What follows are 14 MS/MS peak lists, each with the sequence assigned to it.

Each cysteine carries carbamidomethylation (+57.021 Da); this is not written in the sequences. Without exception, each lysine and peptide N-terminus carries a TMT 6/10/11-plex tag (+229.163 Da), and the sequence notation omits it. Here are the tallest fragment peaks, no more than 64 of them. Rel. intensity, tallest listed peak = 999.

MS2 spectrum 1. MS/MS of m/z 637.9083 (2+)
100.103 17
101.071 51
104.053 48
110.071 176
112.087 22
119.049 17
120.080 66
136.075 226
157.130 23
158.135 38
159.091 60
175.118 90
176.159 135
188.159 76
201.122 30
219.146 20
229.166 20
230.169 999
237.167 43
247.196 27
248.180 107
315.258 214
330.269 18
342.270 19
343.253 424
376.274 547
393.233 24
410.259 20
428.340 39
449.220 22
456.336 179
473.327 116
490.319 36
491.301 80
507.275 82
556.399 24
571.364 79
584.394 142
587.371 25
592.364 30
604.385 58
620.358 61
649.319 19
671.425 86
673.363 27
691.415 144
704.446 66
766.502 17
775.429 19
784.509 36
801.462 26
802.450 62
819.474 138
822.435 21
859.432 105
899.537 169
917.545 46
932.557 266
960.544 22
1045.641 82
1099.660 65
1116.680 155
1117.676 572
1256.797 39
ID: IIQSLDK
Assignment confidence: 0.99
Mass error: +0.7 ppm
Intensity explained: 55%
Backbone bonds with an ion: 6 of 6
Neutral mass: 1273.802 Da
Peak identities: 376.274 y1, 491.301 y2, 604.385 y3, 691.415 y4, 819.474 y5, 932.557 y6, 343.253 b1, 456.336 b2, 584.394 b3, 671.425 b4, 784.509 b5, 899.537 b6, 801.462 y5-H2O, 802.450 y5-NH3, 766.502 b5-H2O, 315.258 a1, 428.340 a2, 556.399 a3, 101.071 Imm-Q, 230.169 cleaved tag

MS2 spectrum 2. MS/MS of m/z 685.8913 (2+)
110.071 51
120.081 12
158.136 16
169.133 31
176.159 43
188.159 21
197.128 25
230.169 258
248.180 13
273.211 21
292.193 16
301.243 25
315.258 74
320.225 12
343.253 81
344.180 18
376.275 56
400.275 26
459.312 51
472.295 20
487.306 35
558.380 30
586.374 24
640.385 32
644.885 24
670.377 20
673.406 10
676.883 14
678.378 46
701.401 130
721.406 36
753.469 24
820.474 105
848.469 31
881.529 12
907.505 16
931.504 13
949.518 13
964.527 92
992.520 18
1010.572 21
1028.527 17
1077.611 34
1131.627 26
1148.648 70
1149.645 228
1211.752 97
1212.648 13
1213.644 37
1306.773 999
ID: IGSVDFM[+15.9949]K
Assignment confidence: 0.99
Mass error: -0.1 ppm
Intensity explained: 36%
Backbone bonds with an ion: 7 of 7
Neutral mass: 1369.768 Da
Peak identities: 376.275 y1, 670.377 y3, 1028.527 y7, 343.253 b1, 400.275 b2, 487.306 b3, 586.374 b4, 701.401 b5, 848.469 b6, 721.406 y4-CH4SO, 907.505 y6-CH4SO, 964.527 y7-CH4SO, 931.504 b7-CH4SO, 315.258 a1, 459.312 a3, 558.380 a4, 673.406 a5, 820.474 a6, 676.883 prec-H2O(2+), 120.081 Imm-F, 230.169 cleaved tag

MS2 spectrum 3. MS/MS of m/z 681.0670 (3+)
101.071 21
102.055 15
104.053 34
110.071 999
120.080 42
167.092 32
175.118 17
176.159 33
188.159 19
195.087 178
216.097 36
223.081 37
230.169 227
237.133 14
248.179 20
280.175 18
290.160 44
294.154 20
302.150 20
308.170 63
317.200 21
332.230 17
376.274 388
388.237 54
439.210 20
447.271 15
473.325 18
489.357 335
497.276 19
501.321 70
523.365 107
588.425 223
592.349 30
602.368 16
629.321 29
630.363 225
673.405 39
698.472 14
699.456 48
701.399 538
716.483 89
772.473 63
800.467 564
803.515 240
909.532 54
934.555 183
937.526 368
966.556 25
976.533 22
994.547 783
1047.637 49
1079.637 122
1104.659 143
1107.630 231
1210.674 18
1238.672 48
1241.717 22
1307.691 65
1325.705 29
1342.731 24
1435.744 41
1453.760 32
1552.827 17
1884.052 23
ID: SAIEAVHGLMSQVIK
Assignment confidence: 0.99
Mass error: -0.8 ppm
Intensity explained: 93%
Backbone bonds with an ion: 14 of 14
Neutral mass: 2040.179 Da
Peak identities: 376.274 y1, 489.357 y2, 588.425 y3, 716.483 y4, 803.515 y5, 934.555 y6, 1047.637 y7, 1104.659 y8, 1241.717 y9, 317.200 b1, 388.237 b2, 501.321 b3, 630.363 b4, 701.399 b5, 800.467 b6, 937.526 b7, 994.547 b8, 1107.630 b9, 1238.672 b10, 1325.705 b11, 1453.760 b12, 1552.827 b13, 698.472 y4-H2O, 699.456 y4-NH3, 976.533 b8-H2O, 1307.691 b11-H2O, 1435.744 b12-H2O, 473.325 a3, 602.368 a4, 673.405 a5, 772.473 a6, 909.532 a7, 966.556 a8, 1079.637 a9, 1210.674 a10, 167.092 int. HG-CO, 195.087 int. HG, 216.097 int. SQ, 237.133 int. VH, 294.154 int. VHG, 302.150 int. GLM, 308.170 int. AVH, 439.210 int. HGLM, 101.071 Imm-Q, 102.055 Imm-E, 104.053 Imm-M, 110.071 Imm-H, 230.169 cleaved tag

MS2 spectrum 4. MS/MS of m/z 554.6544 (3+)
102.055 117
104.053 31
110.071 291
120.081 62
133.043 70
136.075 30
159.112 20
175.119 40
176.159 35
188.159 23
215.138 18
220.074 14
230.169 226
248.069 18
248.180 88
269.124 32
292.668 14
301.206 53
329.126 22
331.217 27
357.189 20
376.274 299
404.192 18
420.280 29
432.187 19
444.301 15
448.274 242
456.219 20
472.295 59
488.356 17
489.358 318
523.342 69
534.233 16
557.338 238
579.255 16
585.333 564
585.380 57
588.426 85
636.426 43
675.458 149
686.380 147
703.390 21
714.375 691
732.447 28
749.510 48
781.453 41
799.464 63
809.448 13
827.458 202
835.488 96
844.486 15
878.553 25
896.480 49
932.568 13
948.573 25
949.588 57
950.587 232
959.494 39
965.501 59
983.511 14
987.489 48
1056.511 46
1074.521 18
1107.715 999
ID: AFHELCSVLK
Assignment confidence: 0.99
Mass error: +2.2 ppm
Intensity explained: 64%
Backbone bonds with an ion: 9 of 9
Neutral mass: 1660.941 Da
Peak identities: 376.274 y1, 489.358 y2, 588.426 y3, 675.458 y4, 835.488 y5, 948.573 y6, 301.206 b1, 448.274 b2, 585.333 b3, 714.375 b4, 827.458 b5, 987.489 b6, 1074.521 b7, 809.448 b5-H2O, 1056.511 b7-H2O, 420.280 a2, 557.338 a3, 686.380 a4, 799.464 a5, 959.494 a6, 220.074 int. CS-CO, 248.069 int. CS, 102.055 Imm-E, 110.071 Imm-H, 120.081 Imm-F, 133.043 Imm-C(cam), 230.169 cleaved tag

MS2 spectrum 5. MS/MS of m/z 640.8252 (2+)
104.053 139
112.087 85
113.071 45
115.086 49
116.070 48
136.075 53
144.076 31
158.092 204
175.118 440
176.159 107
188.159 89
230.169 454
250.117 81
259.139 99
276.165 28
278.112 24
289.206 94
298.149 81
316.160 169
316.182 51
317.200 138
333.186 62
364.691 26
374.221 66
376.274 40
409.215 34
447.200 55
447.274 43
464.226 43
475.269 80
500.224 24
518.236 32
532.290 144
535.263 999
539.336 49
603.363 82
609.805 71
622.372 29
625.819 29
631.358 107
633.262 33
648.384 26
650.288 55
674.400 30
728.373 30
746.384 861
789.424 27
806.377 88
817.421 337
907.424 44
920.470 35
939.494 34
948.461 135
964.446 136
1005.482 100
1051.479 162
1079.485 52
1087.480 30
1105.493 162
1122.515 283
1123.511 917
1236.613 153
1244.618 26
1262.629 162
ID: SGTGVDAMGTR
Assignment confidence: 0.99
Mass error: -2.7 ppm
Intensity explained: 65%
Backbone bonds with an ion: 10 of 10
Neutral mass: 1279.636 Da
Peak identities: 175.118 y1, 276.165 y2, 333.186 y3, 464.226 y4, 535.263 y5, 650.288 y6, 806.377 y8, 907.424 y9, 964.446 y10, 317.200 b1, 374.221 b2, 475.269 b3, 532.290 b4, 631.358 b5, 746.384 b6, 817.421 b7, 948.461 b8, 1005.482 b9, 158.092 y1-NH3, 259.139 y2-NH3, 316.160 y3-NH3, 447.200 y4-NH3, 518.236 y5-NH3, 633.262 y6-NH3, 728.373 b6-H2O, 289.206 a1, 447.274 a3, 603.363 a5, 789.424 a7, 920.470 a8, 104.053 Imm-M, 112.087 Imm-R-NH3, 230.169 cleaved tag

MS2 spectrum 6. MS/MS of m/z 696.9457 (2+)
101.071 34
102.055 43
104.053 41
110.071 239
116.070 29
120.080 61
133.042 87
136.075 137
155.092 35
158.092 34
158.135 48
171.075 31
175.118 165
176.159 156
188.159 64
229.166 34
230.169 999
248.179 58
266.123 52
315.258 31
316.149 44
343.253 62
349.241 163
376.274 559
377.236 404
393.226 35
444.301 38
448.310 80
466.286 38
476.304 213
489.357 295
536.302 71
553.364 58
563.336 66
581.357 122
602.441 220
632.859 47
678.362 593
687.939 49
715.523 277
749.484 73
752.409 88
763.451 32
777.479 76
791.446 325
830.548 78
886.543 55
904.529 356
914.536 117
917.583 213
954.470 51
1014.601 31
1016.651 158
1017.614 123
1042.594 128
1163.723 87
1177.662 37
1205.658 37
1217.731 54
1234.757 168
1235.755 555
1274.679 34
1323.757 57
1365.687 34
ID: FVSDIIIK
Assignment confidence: 0.99
Mass error: -1.8 ppm
Intensity explained: 60%
Backbone bonds with an ion: 7 of 7
Neutral mass: 1391.877 Da
Peak identities: 376.274 y1, 489.357 y2, 602.441 y3, 715.523 y4, 830.548 y5, 917.583 y6, 1016.651 y7, 377.236 b1, 476.304 b2, 563.336 b3, 678.362 b4, 791.446 b5, 904.529 b6, 1017.614 b7, 349.241 a1, 448.310 a2, 763.451 a5, 687.939 prec-H2O(2+), 316.149 int. SDI, 120.080 Imm-F, 230.169 cleaved tag

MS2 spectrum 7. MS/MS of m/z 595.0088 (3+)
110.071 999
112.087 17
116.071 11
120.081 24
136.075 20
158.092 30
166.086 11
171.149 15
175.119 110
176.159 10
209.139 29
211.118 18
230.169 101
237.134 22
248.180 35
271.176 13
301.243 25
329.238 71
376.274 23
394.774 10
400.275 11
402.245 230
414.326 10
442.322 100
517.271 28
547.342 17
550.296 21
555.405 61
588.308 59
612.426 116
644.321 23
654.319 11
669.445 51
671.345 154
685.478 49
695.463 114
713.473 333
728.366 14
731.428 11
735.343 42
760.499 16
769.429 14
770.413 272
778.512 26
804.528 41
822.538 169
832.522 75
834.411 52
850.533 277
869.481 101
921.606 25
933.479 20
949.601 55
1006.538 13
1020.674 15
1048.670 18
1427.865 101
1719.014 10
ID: VIIGTHVVM[+15.9949]ADGGLR
Assignment confidence: 0.99
Mass error: +1.2 ppm
Intensity explained: 87%
Backbone bonds with an ion: 12 of 14
Neutral mass: 1782.005 Da
Peak identities: 175.119 y1, 402.245 y4, 517.271 y5, 588.308 y6, 735.343 y7, 834.411 y8, 933.479 y9, 671.345 y13(2+), 329.238 b1, 442.322 b2, 555.405 b3, 612.426 b4, 713.473 b5, 850.533 b6, 949.601 b7, 1048.670 b8, 158.092 y1-NH3, 271.176 y2-NH3, 770.413 y8-CH4SO, 869.481 y9-CH4SO, 1006.538 y10-CH4SO, 695.463 b5-H2O, 832.522 b6-H2O, 301.243 a1, 414.326 a2, 685.478 a5, 822.538 a6, 921.606 a7, 1020.674 a8, 209.139 int. HV-CO, 237.134 int. HV, 110.071 Imm-H, 112.087 Imm-R-NH3, 230.169 cleaved tag

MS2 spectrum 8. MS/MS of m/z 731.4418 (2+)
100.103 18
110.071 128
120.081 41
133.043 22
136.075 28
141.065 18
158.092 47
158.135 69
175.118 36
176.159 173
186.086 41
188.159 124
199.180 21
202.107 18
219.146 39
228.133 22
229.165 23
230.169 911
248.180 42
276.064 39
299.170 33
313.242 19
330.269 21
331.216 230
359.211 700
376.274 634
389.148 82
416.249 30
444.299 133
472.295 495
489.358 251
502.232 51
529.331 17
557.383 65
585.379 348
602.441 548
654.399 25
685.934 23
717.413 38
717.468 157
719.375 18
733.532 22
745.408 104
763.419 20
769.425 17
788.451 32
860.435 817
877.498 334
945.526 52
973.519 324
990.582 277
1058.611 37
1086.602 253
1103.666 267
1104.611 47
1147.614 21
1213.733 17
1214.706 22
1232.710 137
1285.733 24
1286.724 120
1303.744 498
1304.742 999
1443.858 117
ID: ELLCDLLK
Assignment confidence: 0.99
Mass error: +0.8 ppm
Intensity explained: 69%
Backbone bonds with an ion: 7 of 7
Neutral mass: 1460.869 Da
Peak identities: 376.274 y1, 489.358 y2, 602.441 y3, 717.468 y4, 877.498 y5, 990.582 y6, 1103.666 y7, 359.211 b1, 472.295 b2, 585.379 b3, 745.408 b4, 860.435 b5, 973.519 b6, 1086.602 b7, 331.216 a1, 444.299 a2, 557.383 a3, 717.413 a4, 945.526 a6, 1058.611 a7, 276.064 int. CD, 389.148 int. LCD, 502.232 int. LLCD, 133.043 Imm-C(cam), 230.169 cleaved tag

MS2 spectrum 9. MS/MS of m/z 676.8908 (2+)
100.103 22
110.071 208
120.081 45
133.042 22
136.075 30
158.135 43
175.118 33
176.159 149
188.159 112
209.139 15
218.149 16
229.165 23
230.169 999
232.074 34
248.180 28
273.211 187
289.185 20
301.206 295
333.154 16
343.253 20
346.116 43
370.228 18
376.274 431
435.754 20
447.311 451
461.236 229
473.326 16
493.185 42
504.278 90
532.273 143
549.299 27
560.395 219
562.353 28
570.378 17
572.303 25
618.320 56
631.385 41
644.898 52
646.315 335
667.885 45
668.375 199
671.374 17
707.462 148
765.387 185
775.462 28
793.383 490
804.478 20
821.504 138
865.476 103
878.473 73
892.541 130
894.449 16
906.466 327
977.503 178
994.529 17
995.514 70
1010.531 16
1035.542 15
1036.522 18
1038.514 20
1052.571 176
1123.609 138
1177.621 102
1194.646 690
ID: ACANFIAK
Assignment confidence: 0.99
Mass error: -1.3 ppm
Intensity explained: 72%
Backbone bonds with an ion: 7 of 7
Neutral mass: 1351.767 Da
Peak identities: 376.274 y1, 447.311 y2, 560.395 y3, 707.462 y4, 821.504 y5, 892.541 y6, 1052.571 y7, 301.206 b1, 461.236 b2, 532.273 b3, 646.315 b4, 793.383 b5, 906.466 b6, 977.503 b7, 804.478 y5-NH3, 1035.542 y7-NH3, 273.211 a1, 504.278 a3, 618.320 a4, 765.387 a5, 878.473 a6, 667.885 prec-H2O(2+), 668.375 prec-NH3(2+), 232.074 int. CA, 333.154 int. ANF, 346.116 int. CAN, 493.185 int. CANF, 120.081 Imm-F, 133.042 Imm-C(cam), 230.169 cleaved tag

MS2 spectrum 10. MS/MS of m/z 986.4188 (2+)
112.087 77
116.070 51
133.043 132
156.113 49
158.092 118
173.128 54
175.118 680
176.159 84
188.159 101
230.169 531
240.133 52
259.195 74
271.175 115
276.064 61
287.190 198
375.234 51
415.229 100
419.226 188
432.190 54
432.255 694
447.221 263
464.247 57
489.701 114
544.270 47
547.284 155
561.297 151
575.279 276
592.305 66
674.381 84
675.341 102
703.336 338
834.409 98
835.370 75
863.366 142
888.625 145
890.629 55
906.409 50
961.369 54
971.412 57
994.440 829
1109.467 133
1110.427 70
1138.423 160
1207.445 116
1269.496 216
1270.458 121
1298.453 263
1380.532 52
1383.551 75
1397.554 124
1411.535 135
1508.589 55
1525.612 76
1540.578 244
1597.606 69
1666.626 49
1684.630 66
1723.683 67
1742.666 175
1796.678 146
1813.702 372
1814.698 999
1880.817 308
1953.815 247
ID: GCQQCDCCIEGSLR
Assignment confidence: 0.99
Mass error: -2.0 ppm
Intensity explained: 69%
Backbone bonds with an ion: 13 of 13
Neutral mass: 1970.823 Da
Peak identities: 175.118 y1, 375.234 y3, 432.255 y4, 561.297 y5, 674.381 y6, 834.409 y7, 994.440 y8, 1109.467 y9, 1269.496 y10, 1397.554 y11, 1525.612 y12, 287.190 b1, 447.221 b2, 575.279 b3, 703.336 b4, 863.366 b5, 1138.423 b7, 1298.453 b8, 1411.535 b9, 1540.578 b10, 1597.606 b11, 1684.630 b12, 158.092 y1-NH3, 271.175 y2-NH3, 415.229 y4-NH3, 544.270 y5-NH3, 1380.532 y11-NH3, 1508.589 y12-NH3, 961.369 b6-NH3, 1666.626 b12-H2O, 259.195 a1, 419.226 a2, 547.284 a3, 675.341 a4, 835.370 a5, 1110.427 a7, 1270.458 a8, 1383.551 a9, 276.064 int. CD, 112.087 Imm-R-NH3, 133.043 Imm-C(cam), 230.169 cleaved tag

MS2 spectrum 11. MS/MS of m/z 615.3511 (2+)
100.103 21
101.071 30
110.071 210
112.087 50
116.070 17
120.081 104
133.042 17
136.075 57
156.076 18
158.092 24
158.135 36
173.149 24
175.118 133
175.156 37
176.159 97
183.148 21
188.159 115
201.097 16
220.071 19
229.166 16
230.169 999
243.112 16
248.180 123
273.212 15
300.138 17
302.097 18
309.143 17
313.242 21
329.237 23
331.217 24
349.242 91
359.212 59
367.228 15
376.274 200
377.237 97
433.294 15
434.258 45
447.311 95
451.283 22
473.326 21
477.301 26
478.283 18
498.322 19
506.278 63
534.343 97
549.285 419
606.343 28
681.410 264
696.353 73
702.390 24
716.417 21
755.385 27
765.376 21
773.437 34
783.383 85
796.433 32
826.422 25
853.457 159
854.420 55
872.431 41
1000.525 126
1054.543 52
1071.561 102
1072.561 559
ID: FGDFSAK
Assignment confidence: 0.99
Mass error: +1.5 ppm
Intensity explained: 54%
Backbone bonds with an ion: 6 of 6
Neutral mass: 1228.688 Da
Peak identities: 376.274 y1, 447.311 y2, 534.343 y3, 681.410 y4, 796.433 y5, 853.457 y6, 377.237 b1, 434.258 b2, 549.285 b3, 696.353 b4, 783.383 b5, 854.420 b6, 765.376 b5-H2O, 349.242 a1, 755.385 a5, 826.422 a6, 606.343 prec-H2O(2+), 120.081 Imm-F, 230.169 cleaved tag

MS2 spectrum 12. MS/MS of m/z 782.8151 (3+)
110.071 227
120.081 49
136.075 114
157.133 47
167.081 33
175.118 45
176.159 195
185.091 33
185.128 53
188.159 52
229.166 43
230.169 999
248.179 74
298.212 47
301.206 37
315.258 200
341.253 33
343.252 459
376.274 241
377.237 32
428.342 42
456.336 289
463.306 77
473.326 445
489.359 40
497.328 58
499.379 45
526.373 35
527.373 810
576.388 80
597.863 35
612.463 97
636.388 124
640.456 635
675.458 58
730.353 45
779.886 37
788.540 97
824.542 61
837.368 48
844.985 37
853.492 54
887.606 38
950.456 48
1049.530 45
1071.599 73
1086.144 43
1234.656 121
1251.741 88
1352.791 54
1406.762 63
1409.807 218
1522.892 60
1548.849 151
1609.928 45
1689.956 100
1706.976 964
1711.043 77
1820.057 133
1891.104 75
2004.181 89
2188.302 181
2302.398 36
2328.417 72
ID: ILAIPSIGTGSNKYPK
Assignment confidence: 0.99
Mass error: -2.4 ppm
Intensity explained: 75%
Backbone bonds with an ion: 14 of 15
Neutral mass: 2345.423 Da
Peak identities: 376.274 y1, 473.326 y2, 636.388 y3, 497.328 y4(2+), 597.863 y6(2+), 1251.741 y7, 1352.791 y8, 1409.807 y9, 1522.892 y10, 1609.928 y11, 1706.976 y12, 1820.057 y13, 1891.104 y14, 2004.181 y15, 343.252 b1, 456.336 b2, 527.373 b3, 640.456 b4, 824.542 b6, 1711.043 b13, 1689.956 y12-NH3, 844.985 y12-H2O(2+), 315.258 a1, 428.342 a2, 499.379 a3, 612.463 a4, 157.133 int. LA-CO, 167.081 int. PS-H2O, 185.091 int. PS, 185.128 int. LA, 298.212 int. LAI, 136.075 Imm-Y, 230.169 cleaved tag

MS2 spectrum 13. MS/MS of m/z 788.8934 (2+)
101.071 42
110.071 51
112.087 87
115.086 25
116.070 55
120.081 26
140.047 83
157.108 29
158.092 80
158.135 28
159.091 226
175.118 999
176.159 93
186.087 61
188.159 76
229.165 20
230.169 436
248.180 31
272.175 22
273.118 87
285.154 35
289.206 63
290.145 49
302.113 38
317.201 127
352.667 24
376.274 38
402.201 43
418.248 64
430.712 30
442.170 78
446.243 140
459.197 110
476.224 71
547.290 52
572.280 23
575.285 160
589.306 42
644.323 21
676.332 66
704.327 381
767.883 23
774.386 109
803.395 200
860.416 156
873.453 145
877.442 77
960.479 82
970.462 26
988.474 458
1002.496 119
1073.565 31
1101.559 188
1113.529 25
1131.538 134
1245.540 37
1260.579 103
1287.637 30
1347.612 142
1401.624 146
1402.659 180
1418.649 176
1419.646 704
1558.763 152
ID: SEEEVGQIWDR
Assignment confidence: 0.99
Mass error: -0.6 ppm
Intensity explained: 71%
Backbone bonds with an ion: 10 of 10
Neutral mass: 1575.772 Da
Peak identities: 175.118 y1, 290.145 y2, 476.224 y3, 589.306 y4, 774.386 y6, 873.453 y7, 1002.496 y8, 1131.538 y9, 1260.579 y10, 317.201 b1, 446.243 b2, 575.285 b3, 704.327 b4, 803.395 b5, 860.416 b6, 988.474 b7, 1101.559 b8, 1287.637 b9, 1402.659 b10, 157.108 y1-H2O, 158.092 y1-NH3, 273.118 y2-NH3, 459.197 y3-NH3, 572.280 y4-NH3, 1113.529 y9-H2O, 970.462 b7-H2O, 289.206 a1, 418.248 a2, 547.290 a3, 676.332 a4, 960.479 a7, 1073.565 a8, 186.087 int. GQ, 285.154 int. VGQ, 302.113 int. WD, 101.071 Imm-Q, 112.087 Imm-R-NH3, 159.091 Imm-W, 230.169 cleaved tag

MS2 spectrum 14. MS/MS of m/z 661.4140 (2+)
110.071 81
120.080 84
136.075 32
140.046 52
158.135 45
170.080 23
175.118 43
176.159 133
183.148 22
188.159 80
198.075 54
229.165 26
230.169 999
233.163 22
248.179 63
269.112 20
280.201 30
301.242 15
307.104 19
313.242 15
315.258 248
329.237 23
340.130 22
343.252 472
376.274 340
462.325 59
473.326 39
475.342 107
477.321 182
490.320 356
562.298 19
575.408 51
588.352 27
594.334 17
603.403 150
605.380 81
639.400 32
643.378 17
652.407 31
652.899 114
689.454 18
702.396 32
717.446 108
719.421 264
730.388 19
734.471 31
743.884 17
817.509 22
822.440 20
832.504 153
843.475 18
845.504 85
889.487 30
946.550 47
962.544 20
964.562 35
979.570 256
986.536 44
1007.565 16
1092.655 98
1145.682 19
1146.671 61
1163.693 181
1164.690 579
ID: LFINQTK
Assignment confidence: 0.99
Mass error: -2.8 ppm
Intensity explained: 65%
Backbone bonds with an ion: 6 of 6
Neutral mass: 1320.813 Da
Peak identities: 376.274 y1, 477.321 y2, 605.380 y3, 719.421 y4, 832.504 y5, 979.570 y6, 343.252 b1, 490.320 b2, 603.403 b3, 717.446 b4, 845.504 b5, 946.550 b6, 588.352 y3-NH3, 702.396 y4-NH3, 962.544 y6-NH3, 315.258 a1, 462.325 a2, 575.408 a3, 689.454 a4, 817.509 a5, 652.407 prec-H2O(2+), 652.899 prec-NH3(2+), 120.080 Imm-F, 230.169 cleaved tag

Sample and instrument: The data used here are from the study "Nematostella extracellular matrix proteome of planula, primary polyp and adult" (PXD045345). The sample originates from Nematostella vectensis. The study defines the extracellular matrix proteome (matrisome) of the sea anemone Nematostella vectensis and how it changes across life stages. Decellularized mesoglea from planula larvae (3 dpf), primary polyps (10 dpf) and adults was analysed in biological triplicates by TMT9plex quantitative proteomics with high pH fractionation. The proteins underwent trypsin digestion. These spectra were measured on Q Exactive.